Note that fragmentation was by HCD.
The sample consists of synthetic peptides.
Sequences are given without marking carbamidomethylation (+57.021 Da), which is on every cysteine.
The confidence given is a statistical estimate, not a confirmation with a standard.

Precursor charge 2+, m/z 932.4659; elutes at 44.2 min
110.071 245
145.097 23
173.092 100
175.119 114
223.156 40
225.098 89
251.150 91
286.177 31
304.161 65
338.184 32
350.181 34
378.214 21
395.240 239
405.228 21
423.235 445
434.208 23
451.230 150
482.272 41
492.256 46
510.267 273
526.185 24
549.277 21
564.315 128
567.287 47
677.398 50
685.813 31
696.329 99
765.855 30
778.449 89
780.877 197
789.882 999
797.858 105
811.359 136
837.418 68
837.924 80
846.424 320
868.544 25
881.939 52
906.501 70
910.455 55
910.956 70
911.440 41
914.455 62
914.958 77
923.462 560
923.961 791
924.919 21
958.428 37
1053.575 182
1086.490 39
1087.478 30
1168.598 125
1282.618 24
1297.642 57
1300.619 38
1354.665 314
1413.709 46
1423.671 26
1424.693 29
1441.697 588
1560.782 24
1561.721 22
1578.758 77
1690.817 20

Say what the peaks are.
y1 = 175.119, y2 = 304.161, y3 = 451.230, y4 = 564.315, y5 = 677.398, y6 = 778.449, y7 = 906.501, y8 = 1053.575, y9 = 1168.598, y10 = 1297.642, y11 = 1354.665, y12 = 1441.697, y13 = 1578.758, y13 2+ = 789.882, y14 2+ = 846.424, y15 2+ = 881.939, b2 = 173.092, b3 = 286.177, b4 = 423.235, b5 = 510.267, b6 = 567.287, b7 = 696.329, b8 = 811.359, b9 = 958.428, b10 = 1086.490, b12 = 1300.619, b13 = 1413.709, b14 = 1560.782, y3-NH3 = 434.208, y13-NH3 = 1561.721, y14-H2O 2+ = 837.418, b4-H2O = 405.228, b5-H2O = 492.256, b6-H2O = 549.277, b12-H2O = 1282.618, a2 = 145.097, a4 = 395.240, a5 = 482.272, precursor-H2O 2+ = 923.462, precursor-NH3 2+ = 923.961, internal LH-CO = 223.156, internal HS = 225.098, internal LH = 251.150, internal LHS = 338.184, H immonium = 110.071, y14-H2O 2+ iso1 = 837.924

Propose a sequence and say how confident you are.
{"TALHSGEDFQTLLFER": "99%"}

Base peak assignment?
The signal at m/z 789.882 is annotated y13 2+: the last 13 residues (HSGEDFQTLLFER), charge 2+.

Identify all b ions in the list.
b2, b3, b4, b5, b6, b7, b8, b9, b10, b12, b13 and b14.

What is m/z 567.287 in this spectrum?
The ion b6 gives the peak at m/z 567.287; it corresponds to the first 6 residues (TALHSG), charge 1+.

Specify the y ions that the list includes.
y1, y2, y3, y4, y5, y6, y7, y8, y9, y10, y11, y12, y13, y14 and y15.